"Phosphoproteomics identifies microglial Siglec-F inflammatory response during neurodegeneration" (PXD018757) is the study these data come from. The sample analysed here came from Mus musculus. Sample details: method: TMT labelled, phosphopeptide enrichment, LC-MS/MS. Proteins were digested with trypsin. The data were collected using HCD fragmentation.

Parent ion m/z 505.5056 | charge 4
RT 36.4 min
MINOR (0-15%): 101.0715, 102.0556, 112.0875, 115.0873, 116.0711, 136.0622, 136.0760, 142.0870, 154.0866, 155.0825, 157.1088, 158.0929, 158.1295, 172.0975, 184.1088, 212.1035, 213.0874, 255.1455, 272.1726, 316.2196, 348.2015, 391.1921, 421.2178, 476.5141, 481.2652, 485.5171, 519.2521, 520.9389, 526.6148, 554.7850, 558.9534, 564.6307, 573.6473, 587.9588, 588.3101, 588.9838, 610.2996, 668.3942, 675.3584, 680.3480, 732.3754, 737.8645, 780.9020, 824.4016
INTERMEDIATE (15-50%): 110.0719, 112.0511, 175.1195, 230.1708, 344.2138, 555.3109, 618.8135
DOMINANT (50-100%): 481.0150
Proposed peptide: [TMT6plex]-NPNIQRQPS[Phospho]RQSER
Confidence: probable
Mods: a TMT 6/10/11-plex tag on the N-terminus and phosphorylation on S9; Chemical formula: C76[13C]4H137N29[15N]O29P; Error: -3.8 ppm; Explained intensity: 54%; Bonds covered: 7 of 13; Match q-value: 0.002; From protein: Ras/Rap GTPase-activating protein SynGAP (Syngap1, F6SEU4); Location: 727-740; Species: Mus musculus; Precursor neutral mass: 2017.993 Da
Annotation: 101.0715 Imm-Q, 102.0556 Imm-E, 112.0875 Imm-R-NH3, 157.1088 y1-H2O, 158.0929 y1-NH3, 175.1195 y1, 184.1088 PN-CO internal, 212.1035 PN internal, 230.1708 cleaved tag, 316.2196 a1, 344.2138 b1, 391.1921 y3, 421.2178 y7-H3PO4++, 481.0150 precursor-H3PO4++++, 481.2652 precursor-H3PO4++++ iso1, 519.2521 y4, 555.3109 b3, 668.3942 b4, 675.3584 y5